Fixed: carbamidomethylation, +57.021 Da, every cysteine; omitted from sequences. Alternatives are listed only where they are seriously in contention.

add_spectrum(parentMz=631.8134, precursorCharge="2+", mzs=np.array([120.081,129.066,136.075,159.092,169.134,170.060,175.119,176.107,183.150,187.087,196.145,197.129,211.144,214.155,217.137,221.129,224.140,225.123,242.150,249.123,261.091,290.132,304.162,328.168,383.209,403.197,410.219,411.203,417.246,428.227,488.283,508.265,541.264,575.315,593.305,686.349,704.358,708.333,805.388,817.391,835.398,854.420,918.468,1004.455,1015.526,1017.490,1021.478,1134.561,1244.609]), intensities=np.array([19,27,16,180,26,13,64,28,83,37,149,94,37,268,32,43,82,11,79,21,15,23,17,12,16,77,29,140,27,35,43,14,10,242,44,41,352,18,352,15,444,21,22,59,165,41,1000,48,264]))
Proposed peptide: QIWMESALER [99%]
Mods: none
Elemental formula: C55H87N15O17S
Calculated mass: 1261.6125 Da
Precursor error: -0.2 ppm
Order taken from the database: none
Identified fragments: 159.092 W immonium, 175.119 y1, 214.155 a2, 224.140 b2-H2O, 225.123 b2-NH3, 242.150 b2, 261.091 int ME, 304.162 y2, 410.219 b3-H2O, 411.203 b3-NH3, 417.246 y3, 428.227 b3, 488.283 y4, 541.264 b4-H2O, 575.315 y5, 686.349 y6-H2O, 704.358 y6, 817.391 y7-H2O, 835.398 y7, 1004.455 y8-NH3, 1021.478 y8, 1134.561 y9

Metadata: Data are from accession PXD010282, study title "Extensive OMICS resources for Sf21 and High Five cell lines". Organisms in this study: Spodoptera frugiperda and Trichoplusia ni. Conditions of this sample: strain: High Five; material: cells; extract: tryptic peptides, high pH reversed-phase prefractionated; method: MaxQuant Andromeda peak list, HCD FTMS. Digestion of the proteins employed trypsin. Processing: isotope clusters collapsed and converted to charge 1; other peaks left as measured.